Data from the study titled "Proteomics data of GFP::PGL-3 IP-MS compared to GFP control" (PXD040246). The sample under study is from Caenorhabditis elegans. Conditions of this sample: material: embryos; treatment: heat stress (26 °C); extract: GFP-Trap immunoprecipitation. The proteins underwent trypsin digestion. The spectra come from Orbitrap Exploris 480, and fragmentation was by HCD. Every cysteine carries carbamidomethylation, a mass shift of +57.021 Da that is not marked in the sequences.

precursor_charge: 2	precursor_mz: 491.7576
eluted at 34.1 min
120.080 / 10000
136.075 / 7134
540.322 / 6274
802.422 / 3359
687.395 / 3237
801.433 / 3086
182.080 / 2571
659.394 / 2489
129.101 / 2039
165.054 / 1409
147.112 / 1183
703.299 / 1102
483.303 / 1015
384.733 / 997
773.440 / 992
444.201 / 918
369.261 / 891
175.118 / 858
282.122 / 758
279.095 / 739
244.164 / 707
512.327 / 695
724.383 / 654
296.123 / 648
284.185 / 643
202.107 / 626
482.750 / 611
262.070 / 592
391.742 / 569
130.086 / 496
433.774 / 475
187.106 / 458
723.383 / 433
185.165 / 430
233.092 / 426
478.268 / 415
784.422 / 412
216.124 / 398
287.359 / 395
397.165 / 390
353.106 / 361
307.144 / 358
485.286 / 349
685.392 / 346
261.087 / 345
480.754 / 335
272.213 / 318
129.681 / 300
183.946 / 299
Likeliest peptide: RLVGGGFNY
Assignment confidence: high
Chemical formula: C45H67N13O12
Calculated mass: 981.5032 Da
Intensity explained: 63%
Bonds covered: 5 of 8
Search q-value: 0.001
Protein match: SWI/SNF Subunit INI1 DNA binding domain-containing protein (snfc-5, Q21831)
Position in protein: 373-381
Explained peaks: y(1) +Y = 182.080, y(2) +N = 296.123, b(3) +RLV = 369.261, b(5) +GG = 483.303, b(6) +G = 540.322, b(7) +F = 687.395, b(8) +N = 801.433, y(2)-NH3 = 279.095, a(6) = 512.327, a(7) = 659.394, a(8) = 773.440, precursor-H2O^2 = 482.750, immonium F = 120.080, immonium Y = 136.075